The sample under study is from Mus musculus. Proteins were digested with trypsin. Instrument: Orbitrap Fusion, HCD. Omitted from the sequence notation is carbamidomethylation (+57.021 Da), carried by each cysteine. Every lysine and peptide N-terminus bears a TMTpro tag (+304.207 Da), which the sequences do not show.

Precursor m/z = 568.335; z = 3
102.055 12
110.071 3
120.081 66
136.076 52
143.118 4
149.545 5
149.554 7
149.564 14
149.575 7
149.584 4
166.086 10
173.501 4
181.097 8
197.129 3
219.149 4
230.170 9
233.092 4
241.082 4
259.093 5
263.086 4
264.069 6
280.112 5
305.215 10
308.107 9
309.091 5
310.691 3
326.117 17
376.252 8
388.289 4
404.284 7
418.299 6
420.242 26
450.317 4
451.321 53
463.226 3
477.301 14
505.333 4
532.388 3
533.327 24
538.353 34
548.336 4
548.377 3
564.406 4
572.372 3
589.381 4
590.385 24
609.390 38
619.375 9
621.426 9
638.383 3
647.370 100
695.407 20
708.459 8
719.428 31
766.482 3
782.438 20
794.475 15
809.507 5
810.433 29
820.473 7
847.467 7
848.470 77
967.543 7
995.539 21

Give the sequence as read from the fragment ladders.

The 3+ precursor at m/z 568.335 corresponds to a neutral mass of 1701.983 Da.

Reading the y ions from the C-terminus, with water plus a proton (19.018) as the start:
y1 451.321: +432.303 = K(+304.21)
y2 538.353: +87.032 = S
y3 609.390: +71.037 = A
y4 708.459: +99.069 = V
Last y -> MH+ (whole peptide): 994.53 = a stretch of undetermined residues

Reading from the N-terminal end, the b series starts at a proton (1.007):
b1 376.252: +375.245 = A with the terminal +304.21
b2 477.301: +101.049 = T
b3 590.385: +113.084 = L/I
b4 719.428: +129.043 = E
b5 848.470: +129.042 = E
b6 995.539: +147.069 = F

The spectrum is assigned to ATIEEFVASK, calculated mass 1701.980 Da. The mass differences alone cannot distinguish L from I.

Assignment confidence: 0.99
Peaks accounted for:
451.321  y1
538.353  y2
609.390  y3
708.459  y4
376.252  b1
477.301  b2
590.385  b3
719.428  b4
848.470  b5
995.539  b6
967.543  y6-NH3
572.372  b3-H2O
820.473  a5
241.082  int EE-H2O
259.093  int EE
102.055  immonium E
120.081  immonium F
305.215  intact tag